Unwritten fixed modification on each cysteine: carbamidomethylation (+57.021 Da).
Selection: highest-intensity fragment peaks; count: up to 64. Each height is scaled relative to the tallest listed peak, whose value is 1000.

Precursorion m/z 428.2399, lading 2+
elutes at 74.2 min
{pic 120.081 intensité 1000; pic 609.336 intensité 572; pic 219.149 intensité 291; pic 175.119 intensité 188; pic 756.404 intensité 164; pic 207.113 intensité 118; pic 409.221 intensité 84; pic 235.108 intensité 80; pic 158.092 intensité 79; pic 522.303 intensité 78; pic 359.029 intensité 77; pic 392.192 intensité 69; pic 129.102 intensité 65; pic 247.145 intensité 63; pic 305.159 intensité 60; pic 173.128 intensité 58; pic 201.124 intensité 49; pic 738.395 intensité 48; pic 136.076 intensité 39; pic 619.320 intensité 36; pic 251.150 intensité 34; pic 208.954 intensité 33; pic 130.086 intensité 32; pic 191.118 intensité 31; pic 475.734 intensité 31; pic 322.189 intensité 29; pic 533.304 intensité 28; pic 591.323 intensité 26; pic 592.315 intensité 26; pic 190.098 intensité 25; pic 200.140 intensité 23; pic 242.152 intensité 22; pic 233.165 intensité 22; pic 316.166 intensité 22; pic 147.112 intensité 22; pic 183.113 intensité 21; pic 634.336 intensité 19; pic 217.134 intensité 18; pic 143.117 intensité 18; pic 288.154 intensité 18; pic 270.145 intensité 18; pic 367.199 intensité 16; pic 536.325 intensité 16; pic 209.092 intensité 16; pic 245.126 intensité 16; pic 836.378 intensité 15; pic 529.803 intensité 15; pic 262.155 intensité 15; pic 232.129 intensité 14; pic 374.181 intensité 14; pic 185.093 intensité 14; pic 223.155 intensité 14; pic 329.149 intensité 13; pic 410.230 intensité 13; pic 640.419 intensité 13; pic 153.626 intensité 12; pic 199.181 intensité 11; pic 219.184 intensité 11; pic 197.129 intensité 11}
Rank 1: VFSISFR (0.99)
Mods: none
Error: +0.2 ppm
Intensity explained: 79%
Cleavages seen: 6 of 6
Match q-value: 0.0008
Stretches of unproven order: none
Labelled peaks: 175.119 [y1] | 322.189 [y2] | 409.221 [y3] | 522.303 [y4] | 609.336 [y5] | 756.404 [y6] | 247.145 [b2] | 158.092 [y1-17] | 305.159 [y2-17] | 392.192 [y3-17] | 591.323 [y5-18] | 592.315 [y5-17] | 738.395 [y6-18] | 316.166 [b3-18] | 219.149 [a2] | 173.128 [internal SI-28] | 183.113 [internal SI-18] | 201.124 [internal SI] | 207.113 [internal FS-28] | 235.108 [internal FS] | 270.145 [internal SIS-18] | 288.154 [internal SIS] | 120.081 [imm. F]

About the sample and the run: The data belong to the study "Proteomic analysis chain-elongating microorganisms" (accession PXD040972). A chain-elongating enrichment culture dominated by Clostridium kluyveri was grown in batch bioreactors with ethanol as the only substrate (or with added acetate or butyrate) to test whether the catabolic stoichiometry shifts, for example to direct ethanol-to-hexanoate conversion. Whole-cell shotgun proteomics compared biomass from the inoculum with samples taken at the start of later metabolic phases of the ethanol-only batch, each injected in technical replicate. Protease: trypsin. The mass spectrometer used was Q Exactive, with HCD as the fragmentation method.